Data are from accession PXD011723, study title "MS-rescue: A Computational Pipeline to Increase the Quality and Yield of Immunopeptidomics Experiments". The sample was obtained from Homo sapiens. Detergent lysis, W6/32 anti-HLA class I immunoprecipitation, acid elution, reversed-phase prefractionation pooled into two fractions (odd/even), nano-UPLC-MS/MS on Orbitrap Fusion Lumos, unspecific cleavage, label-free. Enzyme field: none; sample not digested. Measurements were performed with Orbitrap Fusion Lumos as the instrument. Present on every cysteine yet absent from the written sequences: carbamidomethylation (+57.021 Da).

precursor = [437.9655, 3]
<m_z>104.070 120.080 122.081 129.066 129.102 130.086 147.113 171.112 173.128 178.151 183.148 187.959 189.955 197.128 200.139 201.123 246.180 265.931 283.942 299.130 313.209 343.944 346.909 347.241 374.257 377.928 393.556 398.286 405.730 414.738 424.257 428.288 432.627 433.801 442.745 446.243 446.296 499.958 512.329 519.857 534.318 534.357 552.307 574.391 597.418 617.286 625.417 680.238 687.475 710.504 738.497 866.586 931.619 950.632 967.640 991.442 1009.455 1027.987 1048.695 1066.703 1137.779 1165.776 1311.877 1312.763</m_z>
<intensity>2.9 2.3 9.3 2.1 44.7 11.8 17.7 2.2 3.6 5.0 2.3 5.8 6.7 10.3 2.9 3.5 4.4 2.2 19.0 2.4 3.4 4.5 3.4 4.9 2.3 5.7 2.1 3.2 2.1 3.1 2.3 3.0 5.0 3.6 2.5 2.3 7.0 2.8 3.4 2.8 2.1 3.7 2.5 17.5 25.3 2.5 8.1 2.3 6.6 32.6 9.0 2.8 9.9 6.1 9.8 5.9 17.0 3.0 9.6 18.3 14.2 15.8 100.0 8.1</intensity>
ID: RLKNLLKTVVK
Est. probability: 99%
Close rivals: none
Formula: C60H114N18O14; Mass error: -1.2 ppm; Cleavages seen: 8 of 10; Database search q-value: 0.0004; Protein match: ATPase family AAA domain-containing protein 2 (ATAD2, Q6PL18); Protein positions: 1332-1342; Precursor neutral mass: 1310.875 Da; Residues whose order the peaks leave open: R1-K3
Assigned peaks: 147.113 is y1; 246.180 is y2; 173.128 is y3²⁺; 446.296 is y4; 574.391 is y5; 687.475 is y6; 398.286 is b3; 512.329 is b4; 625.417 is b5; 313.209 is b5²⁺; 738.497 is b6; 866.586 is b7; 433.801 is b7²⁺; 967.640 is b8; 1066.703 is b9; 1165.776 is b10; 129.102 is y1-H2O; 130.086 is y1-NH3; 428.288 is y4-H2O; 1137.779 is y10-H2O; 1048.695 is b9-H2O; 597.418 is a5; 710.504 is a6; 1311.877 is precursor